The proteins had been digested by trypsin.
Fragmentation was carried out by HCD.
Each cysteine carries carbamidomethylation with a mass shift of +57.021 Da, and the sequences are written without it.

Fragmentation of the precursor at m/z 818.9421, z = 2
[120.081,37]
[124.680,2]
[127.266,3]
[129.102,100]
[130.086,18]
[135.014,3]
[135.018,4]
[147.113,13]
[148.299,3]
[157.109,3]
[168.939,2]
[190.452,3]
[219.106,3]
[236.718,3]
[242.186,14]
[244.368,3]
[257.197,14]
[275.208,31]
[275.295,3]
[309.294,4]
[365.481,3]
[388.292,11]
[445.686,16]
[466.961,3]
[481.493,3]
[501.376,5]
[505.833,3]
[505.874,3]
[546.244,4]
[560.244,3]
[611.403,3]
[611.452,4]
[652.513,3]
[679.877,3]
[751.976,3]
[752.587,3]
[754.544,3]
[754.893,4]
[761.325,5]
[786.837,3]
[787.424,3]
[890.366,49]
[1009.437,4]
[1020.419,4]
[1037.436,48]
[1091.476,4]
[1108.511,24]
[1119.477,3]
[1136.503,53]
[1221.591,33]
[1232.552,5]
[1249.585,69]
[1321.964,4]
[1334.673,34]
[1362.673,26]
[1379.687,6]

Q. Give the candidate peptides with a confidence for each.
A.
1) RTEMENEFVLIKK | 99%

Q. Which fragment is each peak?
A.
imm F	120.081
y1-18	129.102
y1-17	130.086
y1	147.113
internal-IK	242.186
y2-18	257.197
y2	275.208
y3	388.292
b7(2+)	445.686
y4	501.376
b9-17(2+)	560.244
b6	761.325
b7	890.366
a8	1009.437
b8	1037.436
a9	1108.511
b9-17	1119.477
b9	1136.503
a10	1221.591
b10-17	1232.552
b10	1249.585
a11	1334.673
b11	1362.673

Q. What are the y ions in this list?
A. y1, y2, y3 and y4.